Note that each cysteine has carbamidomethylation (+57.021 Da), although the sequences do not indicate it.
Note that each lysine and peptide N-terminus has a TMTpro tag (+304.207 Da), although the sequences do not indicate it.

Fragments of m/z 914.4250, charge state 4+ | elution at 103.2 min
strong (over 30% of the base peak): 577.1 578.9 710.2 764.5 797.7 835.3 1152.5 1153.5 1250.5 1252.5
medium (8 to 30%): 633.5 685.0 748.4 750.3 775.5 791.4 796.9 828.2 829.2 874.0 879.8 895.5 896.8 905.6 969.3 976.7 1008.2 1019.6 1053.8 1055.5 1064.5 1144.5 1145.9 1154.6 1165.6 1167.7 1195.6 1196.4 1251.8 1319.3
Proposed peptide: GMQELGVHPDQETYTDYVIPCFDSVNSAR with a sodium ion in place of a proton (+21.982 Da); the site is not settled [about even, 40%]; else something unlisted [about even, 60%]
Observed mass: 3653.671 Da
Peak labels:
* 1250.5 = y21++
* 1152.5 = y10
* 764.5 = y13++
* 577.1 = y10++
* 578.9 = b8++
* 1252.5 = b19++
* 1153.5 = y10 isotope
* 633.5 = y6 or y11++
* 1019.6 = b7
* 1195.6 = b18++
* 750.3 = b4
* 1064.5 = b16++
* 1145.9 = b17++
* 969.3 = y25+++
* 685.0 = b10++
* 1055.5 = y9
* 748.4 = y7
* 895.5 = y8

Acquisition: Taxonomy: Homo sapiens. The study maps ERK-dependent protein and phosphosite changes in KRAS mutant pancreatic cancer cell lines treated with the selective ERK1/2 inhibitor SCH772984 or DMSO for 1 and 24 h. Each cell line forms one TMTpro 16-plex set (quadruplicates per condition and time), fractionated by high-pH reversed phase and analysed for global proteome and Fe-NTA/TiO2-enriched phosphoproteome. Conditions of this sample: material: cultured cells; health: pancreatic ductal adenocarcinoma (KRAS mutant); extract: total peptides (global proteome); multiplexed conditions: SCH772984 1 uM vs vehicle (DMSO), 1 h and 24 h; fraction: 15. Digested with trypsin. MS2 spectra: CID, acquired on Orbitrap Fusion Lumos. MS2 resolution: low (0.5 m/z tolerance).